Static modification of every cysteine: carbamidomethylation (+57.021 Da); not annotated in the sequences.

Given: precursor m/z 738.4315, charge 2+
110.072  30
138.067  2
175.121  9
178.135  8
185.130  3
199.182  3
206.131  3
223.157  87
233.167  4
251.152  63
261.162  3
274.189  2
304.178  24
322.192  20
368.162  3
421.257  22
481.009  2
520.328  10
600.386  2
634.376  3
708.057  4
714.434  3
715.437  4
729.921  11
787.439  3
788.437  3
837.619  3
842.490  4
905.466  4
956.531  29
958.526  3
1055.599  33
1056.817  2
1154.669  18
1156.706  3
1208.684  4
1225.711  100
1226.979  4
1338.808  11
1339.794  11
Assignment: HIAVVNQNVNLVR
Match confidence: confident, 99%
Modifications: none; Theoretical neutral mass: 1474.8368 Da; Error: +7.9 ppm; Bond coverage: 10 of 12; Taxon: Homo sapiens; Neutral mass: 1474.848 Da; Order not fixed by the main ion series: V9-L11
Ion assignments: 1225.71 -> y11, 223.16 -> a2, 251.15 -> b2, 1055.60 -> y9, 110.07 -> imm H, 956.53 -> y8, 304.18 -> b3-18, 421.26 -> b4, 322.19 -> b3, 1154.67 -> y10, 1338.81 -> y12, 729.92 -> parent-17^2, 520.33 -> b5, 175.12 -> y1, 1208.68 -> y11-17, 842.49 -> y7, 714.43 -> y6, 634.38 -> b6, 958.53 -> b9-17, 185.13 -> int. IA, 600.39 -> y5, 274.19 -> y2

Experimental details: The sample analysed here came from Homo sapiens. MS/MS fragmentation: HCD.